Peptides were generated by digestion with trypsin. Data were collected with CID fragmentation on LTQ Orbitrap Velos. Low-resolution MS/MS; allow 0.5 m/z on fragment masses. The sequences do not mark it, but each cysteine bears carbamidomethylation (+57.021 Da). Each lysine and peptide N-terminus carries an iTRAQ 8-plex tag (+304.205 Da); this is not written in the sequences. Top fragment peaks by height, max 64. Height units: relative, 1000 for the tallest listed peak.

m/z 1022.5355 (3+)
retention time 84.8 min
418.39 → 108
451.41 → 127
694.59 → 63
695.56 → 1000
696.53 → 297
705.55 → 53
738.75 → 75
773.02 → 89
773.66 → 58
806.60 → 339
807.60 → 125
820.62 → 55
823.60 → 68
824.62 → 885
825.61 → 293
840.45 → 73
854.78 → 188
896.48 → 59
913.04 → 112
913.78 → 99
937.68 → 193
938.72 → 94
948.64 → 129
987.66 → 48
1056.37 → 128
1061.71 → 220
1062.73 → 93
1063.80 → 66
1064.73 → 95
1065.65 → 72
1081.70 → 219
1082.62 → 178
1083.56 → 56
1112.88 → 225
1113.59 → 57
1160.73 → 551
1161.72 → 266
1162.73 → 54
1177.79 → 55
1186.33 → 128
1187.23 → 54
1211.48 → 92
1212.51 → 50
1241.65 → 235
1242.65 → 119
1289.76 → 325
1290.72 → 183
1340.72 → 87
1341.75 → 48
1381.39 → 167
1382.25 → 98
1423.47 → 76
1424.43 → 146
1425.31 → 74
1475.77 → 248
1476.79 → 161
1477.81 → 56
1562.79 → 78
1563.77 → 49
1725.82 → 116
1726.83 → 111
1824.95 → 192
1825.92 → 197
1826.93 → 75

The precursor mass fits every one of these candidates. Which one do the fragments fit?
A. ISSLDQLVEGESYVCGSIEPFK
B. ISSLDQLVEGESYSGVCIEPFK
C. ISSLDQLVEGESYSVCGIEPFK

A, that is, ISSLDQLVEGESYVCGSIEPFK. Matching the b and y ions to the spectrum gives 18 for A, 15 for B and 15 for C.

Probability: 0.99
Ion assignments: 695.56 y3; 824.62 y4; 1160.73 b8; 806.60 y4-H2O; 1289.76 b9; 696.53 y3 iso1; 825.61 y4 iso1; 1161.72 b8 iso1; 1475.77 b11; 1241.65 y8; 1112.88 b18-H2O^2; 1061.71 b7; 1081.70 y7; 1825.92 b14 iso1; 937.68 y5; 1824.95 b14; 854.78 b13-H2O^2; 1290.72 b9 iso1; 1082.62 y7 iso1; 1476.79 b11 iso1; 948.64 b6; 1186.33 b19^2; 1056.37 b17-H2O^2; 451.41 y1; 807.60 y4-H2O iso1; 1242.65 y8 iso1; 1725.82 b13; 913.04 b14^2; 1726.83 b13 iso1; 418.39 b1; 938.72 y5 iso1; 1062.73 b7 iso1; 773.02 b12-H2O^2; 1340.72 y9; 1562.79 b12; 738.75 b11^2; 820.62 b5; 705.55 b4; 1563.77 b12 iso1; 1341.75 y9 iso1